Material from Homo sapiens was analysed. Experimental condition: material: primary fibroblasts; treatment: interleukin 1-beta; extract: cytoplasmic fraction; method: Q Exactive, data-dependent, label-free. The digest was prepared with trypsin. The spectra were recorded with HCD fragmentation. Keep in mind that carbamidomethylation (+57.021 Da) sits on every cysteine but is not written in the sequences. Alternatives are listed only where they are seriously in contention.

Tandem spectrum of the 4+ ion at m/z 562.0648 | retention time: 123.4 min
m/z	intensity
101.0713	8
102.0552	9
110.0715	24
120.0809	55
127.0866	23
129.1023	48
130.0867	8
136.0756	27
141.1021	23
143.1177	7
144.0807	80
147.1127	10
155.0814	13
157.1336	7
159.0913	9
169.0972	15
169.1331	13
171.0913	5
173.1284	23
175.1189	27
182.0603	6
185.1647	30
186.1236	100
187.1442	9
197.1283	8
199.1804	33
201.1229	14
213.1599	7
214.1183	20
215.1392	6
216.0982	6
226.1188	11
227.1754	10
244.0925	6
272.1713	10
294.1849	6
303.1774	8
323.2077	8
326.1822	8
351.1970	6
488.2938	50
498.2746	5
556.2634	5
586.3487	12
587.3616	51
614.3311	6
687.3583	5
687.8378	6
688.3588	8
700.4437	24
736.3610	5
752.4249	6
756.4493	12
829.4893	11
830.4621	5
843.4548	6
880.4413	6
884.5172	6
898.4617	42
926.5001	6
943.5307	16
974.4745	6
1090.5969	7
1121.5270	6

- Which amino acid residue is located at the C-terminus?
  Arginine, i.e. R.

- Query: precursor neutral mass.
  Computed: 2244.230 Da. Method: (m/z − 1.00728) × 4.

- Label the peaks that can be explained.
  175.1189 -> y1 | 303.1774 -> y2 | 488.2938 -> y4 | 587.3616 -> y5 | 294.1849 -> y5++ | 700.4437 -> y6 | 829.4893 -> y7 | 943.5307 -> y8 | 1090.5969 -> y9 | 214.1183 -> b2 | 926.5001 -> y8-NH3 | 186.1236 -> a2 | 101.0713 -> imm(Q) | 102.0552 -> imm(E) | 120.0809 -> imm(F)

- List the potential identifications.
  NVLSLTNKGEVFNELVGKQR - very high, 99%

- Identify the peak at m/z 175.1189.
  Peak m/z 175.1189 -> y1: the last residue (R), charge 1+.